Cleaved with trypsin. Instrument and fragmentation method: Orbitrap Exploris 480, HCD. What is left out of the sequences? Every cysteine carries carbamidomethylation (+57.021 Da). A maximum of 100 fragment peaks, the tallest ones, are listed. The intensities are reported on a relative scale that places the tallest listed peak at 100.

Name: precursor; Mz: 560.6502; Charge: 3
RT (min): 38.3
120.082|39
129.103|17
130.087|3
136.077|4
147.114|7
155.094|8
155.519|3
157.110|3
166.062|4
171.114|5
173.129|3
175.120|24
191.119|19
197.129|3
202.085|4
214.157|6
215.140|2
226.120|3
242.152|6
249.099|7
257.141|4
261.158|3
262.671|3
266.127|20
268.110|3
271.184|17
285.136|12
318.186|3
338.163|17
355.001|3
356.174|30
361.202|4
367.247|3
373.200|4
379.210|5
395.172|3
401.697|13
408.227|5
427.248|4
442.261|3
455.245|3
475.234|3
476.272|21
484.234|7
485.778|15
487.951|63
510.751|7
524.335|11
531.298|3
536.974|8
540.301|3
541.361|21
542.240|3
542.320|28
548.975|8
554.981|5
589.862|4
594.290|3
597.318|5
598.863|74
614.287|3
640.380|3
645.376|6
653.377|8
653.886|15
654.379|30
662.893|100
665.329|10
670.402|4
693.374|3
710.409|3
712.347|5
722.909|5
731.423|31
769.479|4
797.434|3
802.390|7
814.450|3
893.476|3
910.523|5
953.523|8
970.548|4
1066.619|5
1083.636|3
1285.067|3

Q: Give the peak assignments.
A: 175.120 is y1+, 541.361 is y4+, 271.184 is y4++, 670.402 is y5+, 769.479 is y6+, 442.261 is y7++, 970.548 is y8+, 485.778 is y8++, 1083.636 is y9+, 542.320 is y9++, 598.863 is y10++, 662.893 is y11++, 731.423 is y12++, 487.951 is y12+++, 536.974 is y13+++, 356.174 is b3+, 484.234 is b4+, 597.318 is b5+, 710.409 is b6+, 797.434 is b7+, 157.110 is y1-H2O+, 524.335 is y4-NH3+, 262.671 is y4-NH3++, 653.377 is y5-NH3+, 953.523 is y8-NH3+, 589.862 is y10-H2O++, 653.886 is y11-H2O++, 654.379 is y11-NH3++, 722.909 is y12-NH3++, 338.163 is b3-H2O+, 693.374 is b6-NH3+, 893.476 is b8-H2O+, 191.119 is a2+, 554.981 is precursor-NH3+++, 202.085 is int(SN), 214.157 is int(QL-CO), 242.152 is int(QL), 257.141 is int(FH-CO), 266.127 is int(HQ), 285.136 is int(FH), 367.247 is int(PLR), 379.210 is int(HQL), 120.082 is imm(F)

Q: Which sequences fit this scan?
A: AFHQLISNVEPLRR
Conf.: 0.99